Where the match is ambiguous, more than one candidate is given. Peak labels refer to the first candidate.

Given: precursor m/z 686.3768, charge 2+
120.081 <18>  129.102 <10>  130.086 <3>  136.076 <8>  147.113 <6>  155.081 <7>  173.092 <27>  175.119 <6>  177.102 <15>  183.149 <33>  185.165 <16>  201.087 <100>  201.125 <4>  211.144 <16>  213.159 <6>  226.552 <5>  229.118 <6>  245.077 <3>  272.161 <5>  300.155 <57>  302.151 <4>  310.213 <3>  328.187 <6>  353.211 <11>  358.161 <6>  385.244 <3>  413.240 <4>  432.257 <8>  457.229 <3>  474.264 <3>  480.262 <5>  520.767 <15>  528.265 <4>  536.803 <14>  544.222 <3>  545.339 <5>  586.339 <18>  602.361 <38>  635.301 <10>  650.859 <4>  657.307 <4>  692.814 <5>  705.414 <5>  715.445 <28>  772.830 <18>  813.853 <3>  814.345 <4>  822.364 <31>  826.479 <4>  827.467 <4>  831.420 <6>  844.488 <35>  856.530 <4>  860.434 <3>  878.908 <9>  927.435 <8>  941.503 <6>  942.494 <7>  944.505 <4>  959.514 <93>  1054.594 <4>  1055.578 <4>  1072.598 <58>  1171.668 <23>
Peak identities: 147.113 = y1 | 432.257 = y3 | 545.339 = y4 | 602.361 = y5 | 715.445 = y6 | 844.488 = y7 | 959.514 = y8 | 480.262 = y8(2+) | 1072.598 = y9 | 536.803 = y9(2+) | 1171.668 = y10 | 586.339 = y10(2+) | 650.859 = y11(2+) | 201.087 = b2 | 300.155 = b3 | 413.240 = b4 | 528.265 = b5 | 657.307 = b6 | 129.102 = y1-H2O | 130.086 = y1-NH3 | 826.479 = y7-H2O | 827.467 = y7-NH3 | 941.503 = y8-H2O | 942.494 = y8-NH3 | 1054.594 = y9-H2O | 1055.578 = y9-NH3 | 173.092 = a2 | 272.161 = a3 | 385.244 = a4 | 185.165 = int(VI-CO) | 201.125 = int(EV-CO) | 213.159 = int(VI) | 229.118 = int(EV) | 245.077 = int(DE) | 328.187 = int(VID) | 358.161 = int(IDE) | 457.229 = int(EVID)
Peptide call: AEVIDELGIREK, 0.99
Modifications: none; Molecular formula: C59H102N16O21; Precursor mass error: -1.1 ppm; Intensity explained: 71%; From protein: 2-oxoacid:ferredoxin oxidoreductase, beta subunit (Ferpe_0350, H9UAE8); Position in protein: 34-45; Protein's organism: Fervidobacterium pennivorans; Precursor neutral mass: 1370.739 Da; Cleavage: one end was not made by the enzyme

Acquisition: Taxon: Fervidobacterium pennivorans DSM 9078. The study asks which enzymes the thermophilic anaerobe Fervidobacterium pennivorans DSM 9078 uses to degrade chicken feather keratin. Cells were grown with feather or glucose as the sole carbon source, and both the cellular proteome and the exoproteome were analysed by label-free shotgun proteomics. The sample: strain: DSM 9078; genome: CP003260. enzyme=trypsin. Spectra were acquired on Orbitrap Exploris 480.